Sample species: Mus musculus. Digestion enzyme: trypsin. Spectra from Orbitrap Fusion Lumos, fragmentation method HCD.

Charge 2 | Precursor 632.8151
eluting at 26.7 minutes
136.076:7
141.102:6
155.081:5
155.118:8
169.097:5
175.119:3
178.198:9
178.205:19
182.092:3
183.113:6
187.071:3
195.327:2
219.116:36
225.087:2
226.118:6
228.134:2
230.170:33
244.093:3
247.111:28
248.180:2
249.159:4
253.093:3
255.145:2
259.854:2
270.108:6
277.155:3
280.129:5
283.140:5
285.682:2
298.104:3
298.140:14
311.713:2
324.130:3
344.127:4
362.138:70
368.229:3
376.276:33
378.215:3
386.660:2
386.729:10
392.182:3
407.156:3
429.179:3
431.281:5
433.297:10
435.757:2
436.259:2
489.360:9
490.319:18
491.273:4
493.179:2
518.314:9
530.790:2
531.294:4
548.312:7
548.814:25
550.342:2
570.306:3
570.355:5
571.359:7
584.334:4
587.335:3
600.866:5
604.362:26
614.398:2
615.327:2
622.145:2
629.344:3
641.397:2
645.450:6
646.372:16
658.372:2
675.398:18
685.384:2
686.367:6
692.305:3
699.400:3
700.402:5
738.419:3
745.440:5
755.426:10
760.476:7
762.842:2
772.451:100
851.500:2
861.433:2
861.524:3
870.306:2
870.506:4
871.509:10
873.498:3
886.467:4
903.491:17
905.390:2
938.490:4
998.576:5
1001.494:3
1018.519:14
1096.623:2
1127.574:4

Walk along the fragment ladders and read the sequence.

The 2+ precursor ion, m/z 632.8151, has neutral mass 1263.616 Da.

Reading from the C-terminal end, the y series starts at water plus a proton (19.018):
y1 376.276: +357.258 = K(+229.16)
y2 490.319: +114.043 = N
y3 604.362: +114.043 = N
y4 675.398: +71.036 = A
y5 772.451: +97.053 = P
y6 903.491: +131.040 = M
y7 1018.519: +115.028 = D
Mass difference, last y ion to MH+: 246.10 = possibly M(+15.99) + V

Reading from the N-terminal end, the b series starts at a proton (1.007):
b2 247.111: +246.104 = possibly M(+15.99) + V
b3 362.138: +115.027 = D
b4 493.179: +131.041 = M

Result: [246.104 Da]DMPANNK(+229.16), incomplete where a mass is shown.

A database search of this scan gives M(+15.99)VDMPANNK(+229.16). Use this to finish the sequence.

246.104 Da is M(+15.99)V, whose residues add up to 246.104.
The whole peptide comes to 1263.615 Da, against 1263.616 measured.

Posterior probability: 99%
Marked peaks:
y(1) +K(+229.16) 376.276
y(2) +N 490.319
y(3) +N 604.362
y(4) +A 675.398
y(5) +P 772.451
y(5)²⁺ 386.729
y(6) +M 903.491
y(7) +D 1018.519
b(2) +M(+15.99)V 247.111
b(3) +D 362.138
b(4) +M 493.179
y(3)-NH3 587.335
y(4)-NH3 658.372
y(5)-NH3 755.426
y(5)-NH3²⁺ 378.215
y(6)-NH3 886.467
y(7)-NH3 1001.494
b(2)-CH4SO 183.113
b(3)-CH4SO 298.140
b(3)-H2O 344.127
b(4)-CH4SO 429.179
a(2) 219.116
int(PA-CO) 141.102
int(PA) 169.097
int(PAN) 283.140
whole tag 230.170